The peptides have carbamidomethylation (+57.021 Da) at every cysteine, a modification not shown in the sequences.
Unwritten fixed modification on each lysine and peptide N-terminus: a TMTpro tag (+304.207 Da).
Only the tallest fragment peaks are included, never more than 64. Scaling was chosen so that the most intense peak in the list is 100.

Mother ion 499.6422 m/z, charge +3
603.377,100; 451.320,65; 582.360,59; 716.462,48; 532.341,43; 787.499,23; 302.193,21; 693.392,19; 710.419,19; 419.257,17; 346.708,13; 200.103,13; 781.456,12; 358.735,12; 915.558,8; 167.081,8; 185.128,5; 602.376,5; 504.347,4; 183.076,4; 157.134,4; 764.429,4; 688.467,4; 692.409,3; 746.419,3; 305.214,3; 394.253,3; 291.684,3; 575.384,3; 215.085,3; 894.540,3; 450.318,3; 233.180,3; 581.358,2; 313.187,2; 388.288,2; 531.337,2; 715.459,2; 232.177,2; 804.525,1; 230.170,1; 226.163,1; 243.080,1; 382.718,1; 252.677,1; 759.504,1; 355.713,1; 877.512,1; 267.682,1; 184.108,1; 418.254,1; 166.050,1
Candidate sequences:
1) LNLAAQMK [70%]
2) LNALAMQK [5%]
Measured neutral mass: 1495.905 Da
Assignments (best match):
y1	451.32
y1^2	226.16
y2	582.36
y2^2	291.68
y3	710.42
y3^2	355.71
y4	781.46
b2	532.34
b4	716.46
b5	787.50
b6	915.56
y3-18	692.41
y3-17	693.39
y4-17	764.43
y4-17^2	382.72
a2	504.35
a4	688.47
a5	759.50
internal LA-28	157.13
internal LA	185.13
internal AQ	200.10
whole tag	305.21

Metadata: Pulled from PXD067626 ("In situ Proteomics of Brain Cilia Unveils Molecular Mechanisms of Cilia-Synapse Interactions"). Taxon: Mus musculus. Experimental condition: extract: streptavidin-enriched biotinylated proteins; fraction: fraction 10. Digested with trypsin. Fragment ions were generated by HCD.